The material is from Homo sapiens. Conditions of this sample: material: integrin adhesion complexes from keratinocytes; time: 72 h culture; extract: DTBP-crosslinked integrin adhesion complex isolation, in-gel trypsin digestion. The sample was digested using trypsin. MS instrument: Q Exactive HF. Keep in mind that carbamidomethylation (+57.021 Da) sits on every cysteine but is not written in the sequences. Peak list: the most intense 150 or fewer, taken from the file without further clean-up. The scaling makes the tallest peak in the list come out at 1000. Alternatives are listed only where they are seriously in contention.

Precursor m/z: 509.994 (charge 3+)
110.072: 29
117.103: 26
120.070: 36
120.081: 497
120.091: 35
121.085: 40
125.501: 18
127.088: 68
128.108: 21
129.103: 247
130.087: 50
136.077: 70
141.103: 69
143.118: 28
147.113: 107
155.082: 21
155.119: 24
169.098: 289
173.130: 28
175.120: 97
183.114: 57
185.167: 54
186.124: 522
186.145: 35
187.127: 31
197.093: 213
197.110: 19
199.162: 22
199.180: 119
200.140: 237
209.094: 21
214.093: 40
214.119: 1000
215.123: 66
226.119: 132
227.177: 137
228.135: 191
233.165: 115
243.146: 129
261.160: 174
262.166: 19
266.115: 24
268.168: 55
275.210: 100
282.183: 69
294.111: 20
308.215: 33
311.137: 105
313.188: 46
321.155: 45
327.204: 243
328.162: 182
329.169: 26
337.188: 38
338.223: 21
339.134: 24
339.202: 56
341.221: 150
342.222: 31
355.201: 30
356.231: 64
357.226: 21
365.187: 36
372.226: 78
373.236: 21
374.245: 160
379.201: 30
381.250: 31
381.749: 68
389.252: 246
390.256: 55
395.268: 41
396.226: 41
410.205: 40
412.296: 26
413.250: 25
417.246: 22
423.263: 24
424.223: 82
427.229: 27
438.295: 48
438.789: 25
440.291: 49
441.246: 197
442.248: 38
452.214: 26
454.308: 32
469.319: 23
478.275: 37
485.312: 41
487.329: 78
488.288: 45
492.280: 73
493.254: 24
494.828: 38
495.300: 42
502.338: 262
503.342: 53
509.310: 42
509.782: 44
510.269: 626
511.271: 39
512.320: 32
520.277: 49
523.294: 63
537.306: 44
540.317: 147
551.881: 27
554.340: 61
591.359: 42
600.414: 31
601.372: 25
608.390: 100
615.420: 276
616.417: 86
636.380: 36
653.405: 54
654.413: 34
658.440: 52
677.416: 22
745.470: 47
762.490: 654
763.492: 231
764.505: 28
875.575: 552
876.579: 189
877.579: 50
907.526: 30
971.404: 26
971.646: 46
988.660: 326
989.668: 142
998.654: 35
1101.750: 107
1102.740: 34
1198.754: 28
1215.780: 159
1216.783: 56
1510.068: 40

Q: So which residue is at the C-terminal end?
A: Lysine (K)

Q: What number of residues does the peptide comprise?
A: Residue count: 13.

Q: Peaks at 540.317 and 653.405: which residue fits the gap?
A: With a residue mass of 113.084, leucine or isoleucine (L/I) matches the gap of 113.088.

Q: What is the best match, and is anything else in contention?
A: VNVNLLIFLLNKK (0.99)

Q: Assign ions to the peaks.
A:
- y_1 +K, 147.113
- y_2 +K, 275.210
- y_3 +N, 389.252
- y_4 +L, 502.338
- y_5 +L, 615.420
- y_5²⁺, 308.215
- y_6 +F, 762.490
- y_6²⁺, 381.749
- y_7 +I, 875.575
- y_7²⁺, 438.295
- y_8 +L, 988.660
- y_8²⁺, 494.828
- y_9 +L, 1101.750
- y_10 +N, 1215.780
- y_10²⁺, 608.390
- b_2 +VN, 214.119
- b_3 +V, 313.188
- b_4 +N, 427.229
- b_5 +L, 540.317
- b_6 +L, 653.405
- y_1-H2O, 129.103
- y_1-NH3, 130.087
- y_3-NH3, 372.226
- y_4-NH3, 485.312
- y_6-NH3, 745.470
- y_6-NH3²⁺, 373.236
- y_8-NH3, 971.646
- y_10-NH3, 1198.754
- b_2-NH3, 197.093
- b_4-NH3, 410.205
- b_5-NH3, 523.294
- b_6-NH3, 636.380
- a_2, 186.124
- a_5, 512.320
- internal-LL-CO, 199.180
- internal-NL-CO, 200.140
- internal-LL, 227.177
- internal-NL, 228.135
- internal-IF-CO, 233.165
- internal-NK, 243.146
- internal-IF, 261.160
- internal-VNL, 327.204
- internal-NVN, 328.162
- internal-NLL, 341.221
- internal-LNK, 356.231
- internal-LIF, 374.245
- internal-VNLL, 440.291
- internal-NVNL, 441.246
- internal-LLIF, 487.329
- internal-FLLN, 488.288
- imm. F, 120.081
- imm. F iso1, 121.085
- a_2 iso1, 187.127
- b_2 iso1, 215.123
- internal-IF iso1, 262.166
- internal-NVN iso1, 329.169
- internal-NLL iso1, 342.222
- y_3 iso1, 390.256
- internal-NVNL iso1, 442.248
- y_4 iso1, 503.342
- b_6 iso1, 654.413
- y_6 iso1, 763.492
- y_7 iso1, 876.579
- y_7 iso2, 877.579
- y_8 iso1, 989.668
- y_10 iso1, 1216.783

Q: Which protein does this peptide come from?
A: Ras GTPase-activating-like protein IQGAP1 (IQGAP1, P46940), residues 1641 to 1653; the same sequence is also encoded elsewhere (other genes: 1).